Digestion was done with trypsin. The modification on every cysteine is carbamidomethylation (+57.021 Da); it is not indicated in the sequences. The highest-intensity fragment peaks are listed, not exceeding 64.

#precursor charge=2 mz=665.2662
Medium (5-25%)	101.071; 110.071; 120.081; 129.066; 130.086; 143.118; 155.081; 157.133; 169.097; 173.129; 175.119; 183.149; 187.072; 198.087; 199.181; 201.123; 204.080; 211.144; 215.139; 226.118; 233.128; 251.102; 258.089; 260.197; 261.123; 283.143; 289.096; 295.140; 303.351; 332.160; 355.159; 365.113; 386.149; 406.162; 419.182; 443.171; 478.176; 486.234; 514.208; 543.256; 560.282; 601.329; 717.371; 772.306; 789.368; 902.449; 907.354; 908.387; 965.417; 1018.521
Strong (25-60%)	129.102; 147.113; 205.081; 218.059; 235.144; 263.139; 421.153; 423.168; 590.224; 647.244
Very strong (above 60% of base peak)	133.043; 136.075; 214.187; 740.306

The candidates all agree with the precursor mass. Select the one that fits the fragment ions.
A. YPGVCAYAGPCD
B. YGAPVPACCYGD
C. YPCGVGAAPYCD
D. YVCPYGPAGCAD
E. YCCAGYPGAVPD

D.

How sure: 0.99
Matched peaks:
205.081 y2
365.113 y3
590.224 y6
647.244 y7
907.354 y9
263.139 b2
423.168 b3
740.306 b6
908.387 b8
965.417 b9
187.072 y2-H2O
235.144 a2
226.118 int GPA
289.096 int AGC
386.149 int PAGC
421.153 int CPY
478.176 int CPYG
486.234 int PYGPA
543.256 int PYGPAG
133.043 imm(C(cam))
136.075 imm(Y)